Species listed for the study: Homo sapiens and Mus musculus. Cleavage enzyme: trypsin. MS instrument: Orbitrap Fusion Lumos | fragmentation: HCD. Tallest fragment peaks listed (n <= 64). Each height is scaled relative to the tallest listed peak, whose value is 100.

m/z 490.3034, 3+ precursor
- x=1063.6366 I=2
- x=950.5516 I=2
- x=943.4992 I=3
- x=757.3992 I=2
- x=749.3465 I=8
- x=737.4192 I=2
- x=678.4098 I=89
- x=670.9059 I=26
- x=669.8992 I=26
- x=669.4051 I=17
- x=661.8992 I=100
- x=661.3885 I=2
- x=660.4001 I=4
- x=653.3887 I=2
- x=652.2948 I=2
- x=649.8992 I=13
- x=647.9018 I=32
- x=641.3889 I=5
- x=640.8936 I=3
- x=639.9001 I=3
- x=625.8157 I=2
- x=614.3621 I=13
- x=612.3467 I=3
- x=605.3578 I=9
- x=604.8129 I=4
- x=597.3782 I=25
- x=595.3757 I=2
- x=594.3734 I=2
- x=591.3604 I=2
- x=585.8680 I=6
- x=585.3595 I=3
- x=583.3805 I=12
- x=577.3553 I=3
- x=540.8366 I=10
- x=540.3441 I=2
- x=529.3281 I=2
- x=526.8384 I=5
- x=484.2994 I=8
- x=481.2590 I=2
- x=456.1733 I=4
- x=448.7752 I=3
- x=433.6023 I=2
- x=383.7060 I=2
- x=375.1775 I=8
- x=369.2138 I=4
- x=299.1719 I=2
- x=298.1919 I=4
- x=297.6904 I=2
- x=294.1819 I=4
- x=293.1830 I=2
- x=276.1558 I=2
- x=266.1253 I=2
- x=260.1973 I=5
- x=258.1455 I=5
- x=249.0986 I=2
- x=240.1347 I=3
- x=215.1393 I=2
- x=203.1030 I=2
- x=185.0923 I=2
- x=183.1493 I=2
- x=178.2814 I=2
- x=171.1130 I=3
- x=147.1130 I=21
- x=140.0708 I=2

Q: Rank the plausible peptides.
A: IGQLTRARAILEK (firm)

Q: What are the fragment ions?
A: {"147.1130": "y1", "276.1558": "y2", "529.3281": "y9++", "585.8680": "y10++", "649.8992": "y11++", "433.6023": "y11+++", "678.4098": "y12++", "171.1130": "b2", "299.1719": "b3", "669.4051": "b6", "448.7752": "b8++", "540.8366": "b10++", "597.3782": "b11++", "661.8992": "b12++", "258.1455": "y2-H2O", "577.3553": "y10-NH3++", "640.8936": "y11-H2O++", "641.3889": "y11-NH3++", "669.8992": "y12-NH3++", "950.5516": "b9-NH3", "1063.6366": "b10-NH3", "653.3887": "b12-NH3++", "215.1393": "internal LT"}